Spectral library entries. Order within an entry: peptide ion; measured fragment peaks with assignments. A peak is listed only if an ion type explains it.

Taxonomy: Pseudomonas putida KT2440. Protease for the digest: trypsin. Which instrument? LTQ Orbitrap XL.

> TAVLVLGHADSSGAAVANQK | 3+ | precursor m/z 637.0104
145.10 62 a2
173.09 100 b2
185.16 15 internal VL-CO
213.16 21 internal VL
272.16 57 b3
385.24 8 b4
389.21 9 y3
460.25 40 y4
559.32 19 y5
628.31 9 y13++
630.36 17 y6
656.81 15 y14++
713.36 23 y15++
758.41 4 y8
762.89 27 y16++
819.44 38 y17++
868.97 18 y18++
1047.50 9 y11
1118.54 16 y12
Reliability: 0.99

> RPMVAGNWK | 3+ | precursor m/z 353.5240
84.08 36 K-NH3 immonium
104.05 27 M immonium
129.10 55 y1-H2O
130.09 14 y1-NH3
147.11 38 y1
159.09 29 W immonium
193.10 8 b3++
254.16 56 b2
333.19 16 y2
385.20 100 b3
456.28 24 a4
484.27 24 b4
504.25 34 y4
575.29 45 y5
Reliability: 0.99

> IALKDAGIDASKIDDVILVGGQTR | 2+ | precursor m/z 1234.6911
518.27 100 y5
541.33 29 b5
617.33 8 y6
730.42 30 y7
782.47 16 b8
897.50 31 b9
942.57 30 y9
1057.59 29 y10
1172.62 9 y11
1226.18 62 prec-NH3++
1285.71 8 y12
1413.80 8 y13
1500.83 8 y14
1571.87 37 y15
1572.87 58 y15 isotope
1686.90 29 y16
1687.91 48 y16 isotope
Reliability: 0.99